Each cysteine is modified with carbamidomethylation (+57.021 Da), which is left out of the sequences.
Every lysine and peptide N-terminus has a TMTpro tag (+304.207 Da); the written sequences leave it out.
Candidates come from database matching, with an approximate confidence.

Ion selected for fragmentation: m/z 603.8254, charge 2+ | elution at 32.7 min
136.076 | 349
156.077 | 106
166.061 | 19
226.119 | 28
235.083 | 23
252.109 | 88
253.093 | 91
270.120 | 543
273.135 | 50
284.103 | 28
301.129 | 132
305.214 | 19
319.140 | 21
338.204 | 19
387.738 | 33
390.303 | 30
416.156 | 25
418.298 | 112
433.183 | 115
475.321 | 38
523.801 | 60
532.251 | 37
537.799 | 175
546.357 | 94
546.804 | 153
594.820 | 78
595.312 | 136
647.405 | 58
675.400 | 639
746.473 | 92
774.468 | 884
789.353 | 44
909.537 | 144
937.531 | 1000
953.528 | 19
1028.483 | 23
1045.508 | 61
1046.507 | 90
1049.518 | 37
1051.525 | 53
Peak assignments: 270.120 = y2, 433.183 = y3, 532.251 = y4, 789.353 = y7, 418.298 = b1, 475.321 = b2, 546.357 = b3, 675.400 = b4, 774.468 = b5, 937.531 = b6, 537.799 = b7++, 252.109 = y2-H2O, 253.093 = y2-NH3, 416.156 = y3-NH3, 390.303 = a1, 647.405 = a4, 746.473 = a5, 909.537 = a6, 594.820 = precursor-H2O++, 595.312 = precursor-NH3++, 273.135 = internal YH-CO, 301.129 = internal YH, 136.076 = imm. Y, 305.214 = tag ion
First choice: IGAEVYHN, very high
Modifications: only the fixed ones | Chemical formula: C48[13C]7H84N12[15N]2O16 | Calculated mass: 1205.6365 Da | Matched intensity: 87% | Cleavages seen: 7 of 7 | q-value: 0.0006 | Neutral mass: 1205.636 Da | Cleavage: one end was not made by the enzyme

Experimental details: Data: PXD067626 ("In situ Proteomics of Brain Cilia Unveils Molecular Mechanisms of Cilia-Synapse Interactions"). Sample species: Mus musculus. Recorded for this sample: extract: streptavidin-enriched biotinylated proteins; fraction: fraction 3. Proteins were proteolysed with trypsin. These are HCD spectra.